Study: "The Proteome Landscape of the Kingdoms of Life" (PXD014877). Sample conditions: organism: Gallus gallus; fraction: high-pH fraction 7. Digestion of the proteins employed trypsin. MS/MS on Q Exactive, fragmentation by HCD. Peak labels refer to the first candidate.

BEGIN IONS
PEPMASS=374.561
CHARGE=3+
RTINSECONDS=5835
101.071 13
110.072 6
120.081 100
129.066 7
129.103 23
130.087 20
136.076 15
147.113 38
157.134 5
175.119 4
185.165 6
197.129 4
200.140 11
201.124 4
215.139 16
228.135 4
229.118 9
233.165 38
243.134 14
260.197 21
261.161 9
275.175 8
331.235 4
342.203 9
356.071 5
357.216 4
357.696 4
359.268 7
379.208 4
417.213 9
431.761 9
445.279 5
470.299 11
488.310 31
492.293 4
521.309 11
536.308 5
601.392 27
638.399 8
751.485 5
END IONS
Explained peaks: [(147.11, "y1"), (260.20, "y2"), (331.24, "y3"), (638.40, "y6"), (751.49, "y7"), (129.07, "b2"), (129.10, "y1-H2O"), (130.09, "y1-NH3"), (431.76, "y8-H2O(2+)"), (101.07, "a2"), (379.21, "int(AHVA)"), (110.07, "imm(H)")]
Putative IDs:
* GAIEIAHVAIK (very strong, 99%)
Modifications: none; Chemical formula: C51H88N14O14; Monoisotopic mass: 1120.6604 Da; Matched intensity: 30%; Measured neutral mass: 1120.661 Da; Residues whose order the peaks leave open: G1-A2, I3-E4, A6-V8